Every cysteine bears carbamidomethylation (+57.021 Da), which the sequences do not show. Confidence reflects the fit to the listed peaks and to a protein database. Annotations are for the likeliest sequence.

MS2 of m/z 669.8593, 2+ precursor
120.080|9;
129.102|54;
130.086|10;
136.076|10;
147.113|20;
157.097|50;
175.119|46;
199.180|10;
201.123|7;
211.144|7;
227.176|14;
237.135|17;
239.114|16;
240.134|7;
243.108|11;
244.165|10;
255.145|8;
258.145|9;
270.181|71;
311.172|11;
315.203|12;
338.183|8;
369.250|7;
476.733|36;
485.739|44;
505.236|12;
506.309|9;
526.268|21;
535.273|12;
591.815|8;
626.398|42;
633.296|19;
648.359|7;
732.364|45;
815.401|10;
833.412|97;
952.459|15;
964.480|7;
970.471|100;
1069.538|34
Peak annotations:
* 175.119 = y1
* 505.236 = y4
* 633.296 = y5
* 732.364 = y6
* 833.412 = y7
* 970.471 = y8
* 485.739 = y8²⁺
* 1069.538 = y9
* 535.273 = y9²⁺
* 591.815 = y10²⁺
* 157.097 = b1
* 270.181 = b2
* 369.250 = b3
* 506.309 = b4
* 815.401 = y7-H2O
* 952.459 = y8-H2O
* 476.733 = y8-H2O²⁺
* 526.268 = y9-H2O²⁺
* 129.102 = a1
* 201.123 = int TV
* 237.135 = int VH
* 239.114 = int HT
* 338.183 = int VHT
Potential peptides:
#1 [Carbamyl]-IIVHTVQSQDR	99%
Modified residues: carbamylation on the N-terminus
Mass error: -0.8 ppm
Share of listed intensity explained: 79%
Bond coverage: 8 of 10
Protein match: Inhibitor of nuclear factor kappa-B kinase subunit alpha (CHUK, O15111)
Position in protein: 589-599
Protein's organism: Homo sapiens
Order not fixed by the main ion series: S8-D10

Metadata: Organism(s): Homo sapiens. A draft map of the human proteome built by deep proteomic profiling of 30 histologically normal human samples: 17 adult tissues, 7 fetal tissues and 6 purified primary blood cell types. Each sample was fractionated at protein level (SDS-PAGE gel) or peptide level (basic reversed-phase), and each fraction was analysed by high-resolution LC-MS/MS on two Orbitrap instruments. Sample conditions: clinical group: histologically normal; time: adult; material: monocytes; extract: basic reversed-phase peptide fractionation; method: basic reversed-phase fractionation, LTQ Orbitrap Elite; fraction: 11. The digest was prepared with trypsin. Method used for fragmentation: HCD.